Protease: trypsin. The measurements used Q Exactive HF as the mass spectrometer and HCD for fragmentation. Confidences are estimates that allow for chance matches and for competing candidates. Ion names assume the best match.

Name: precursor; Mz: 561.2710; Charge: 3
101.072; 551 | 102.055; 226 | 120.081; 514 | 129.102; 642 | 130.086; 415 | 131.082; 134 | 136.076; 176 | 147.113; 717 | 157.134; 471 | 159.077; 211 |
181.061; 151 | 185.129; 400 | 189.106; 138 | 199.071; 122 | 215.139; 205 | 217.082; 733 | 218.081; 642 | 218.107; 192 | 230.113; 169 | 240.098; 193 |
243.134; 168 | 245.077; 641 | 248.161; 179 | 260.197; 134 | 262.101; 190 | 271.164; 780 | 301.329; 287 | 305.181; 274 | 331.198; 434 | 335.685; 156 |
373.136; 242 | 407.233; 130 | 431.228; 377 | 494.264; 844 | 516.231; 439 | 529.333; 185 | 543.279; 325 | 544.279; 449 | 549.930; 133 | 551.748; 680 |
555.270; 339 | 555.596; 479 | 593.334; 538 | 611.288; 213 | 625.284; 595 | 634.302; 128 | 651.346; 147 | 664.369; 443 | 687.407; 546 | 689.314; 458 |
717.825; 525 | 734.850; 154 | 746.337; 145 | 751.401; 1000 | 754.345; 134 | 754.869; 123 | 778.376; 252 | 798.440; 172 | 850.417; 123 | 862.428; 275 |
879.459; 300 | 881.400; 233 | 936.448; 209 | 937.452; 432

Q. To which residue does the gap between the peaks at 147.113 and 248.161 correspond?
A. The separation is 101.048, consistent with threonine (T) at residue mass 101.048.

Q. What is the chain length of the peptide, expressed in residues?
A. 14 residues in total.

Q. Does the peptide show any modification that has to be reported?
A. Nope.

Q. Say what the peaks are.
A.
* 271.164 = b4(2+)
* 147.113 = y1
* 551.748 = b9(2+)
* 129.102 = y1-H2O
* 625.284 = b10(2+)
* 101.072 = imm Q
* 717.825 = b12(2+)
* 120.081 = imm F
* 555.596 = precursor-NH3(3+)
* 689.314 = b11(2+)
* 516.231 = b8(2+)
* 130.086 = y1-NH3
* 555.270 = precursor-H2O(3+)
* 305.181 = y3
* 102.055 = imm E
* 248.161 = y2
* 335.685 = b5(2+)
* 651.346 = y6
* 754.345 = y13-H2O(2+)

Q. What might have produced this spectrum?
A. RRLDECEEAFQGTK
Confidence: very strong, 99%
Looks chimeric with: DEQSAVSM[+15.9949]LK (2+, m/z 562.27): b2 245.077, y2 260.197, b3 373.136, y3 407.233, y4 494.264, y5 593.334, y6 664.369, y7 751.401, y8 879.459